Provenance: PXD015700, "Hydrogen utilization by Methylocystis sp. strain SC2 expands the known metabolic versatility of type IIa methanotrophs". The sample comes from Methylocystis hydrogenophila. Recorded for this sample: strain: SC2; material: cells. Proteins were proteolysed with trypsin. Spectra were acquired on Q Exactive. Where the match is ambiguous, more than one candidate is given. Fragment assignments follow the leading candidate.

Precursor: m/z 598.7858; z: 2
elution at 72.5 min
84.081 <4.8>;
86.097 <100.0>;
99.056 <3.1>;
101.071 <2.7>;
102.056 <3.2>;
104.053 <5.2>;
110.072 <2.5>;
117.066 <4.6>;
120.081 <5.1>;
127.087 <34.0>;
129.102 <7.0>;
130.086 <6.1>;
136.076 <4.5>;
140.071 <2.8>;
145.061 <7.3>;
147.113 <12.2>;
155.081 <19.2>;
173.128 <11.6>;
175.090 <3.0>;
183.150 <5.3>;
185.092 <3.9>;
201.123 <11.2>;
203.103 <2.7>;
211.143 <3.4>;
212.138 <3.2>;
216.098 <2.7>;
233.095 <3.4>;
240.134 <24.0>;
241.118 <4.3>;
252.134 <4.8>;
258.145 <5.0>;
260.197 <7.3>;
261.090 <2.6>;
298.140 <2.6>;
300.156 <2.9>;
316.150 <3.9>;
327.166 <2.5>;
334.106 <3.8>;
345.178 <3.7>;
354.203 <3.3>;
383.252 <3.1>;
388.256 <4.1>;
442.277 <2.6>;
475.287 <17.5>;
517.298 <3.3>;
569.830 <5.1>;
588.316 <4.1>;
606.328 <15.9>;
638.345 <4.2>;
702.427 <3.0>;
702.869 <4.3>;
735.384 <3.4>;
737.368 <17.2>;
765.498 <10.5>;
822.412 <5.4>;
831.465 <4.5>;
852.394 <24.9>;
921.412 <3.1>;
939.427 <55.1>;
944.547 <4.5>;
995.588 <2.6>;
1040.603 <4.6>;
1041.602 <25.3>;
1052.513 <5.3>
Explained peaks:
* 84.08 = imm(K-NH3)
* 86.10 = imm(L/I)
* 101.07 = imm(Q)
* 104.05 = imm(M)
* 117.07 = a2
* 129.10 = y1-H2O
* 130.09 = y1-NH3
* 145.06 = b2
* 147.11 = y1
* 173.13 = internal SL-CO
* 201.12 = internal SL
* 216.10 = internal SQ
* 240.13 = b3-H2O
* 258.15 = b3
* 260.20 = y2
* 298.14 = internal LSD-H2O
* 316.15 = internal LSD
* 327.17 = b4-H2O
* 334.11 = internal SDM
* 345.18 = b4
* 388.26 = y3
* 475.29 = y4
* 588.32 = y5-H2O
* 606.33 = y5
* 737.37 = y6
* 852.39 = y7
* 921.41 = y8-H2O
* 939.43 = y8
* 1052.51 = y9
Candidate: GSLSDMMSQLK
How sure: 99%
Lower-ranked matches: none close
Mods: none | Theoretical neutral mass: 1195.5577 Da | Precursor error: -0.5 ppm | Backbone bonds with an ion: 9 of 10 | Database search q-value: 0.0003 | Measured neutral mass: 1195.557 Da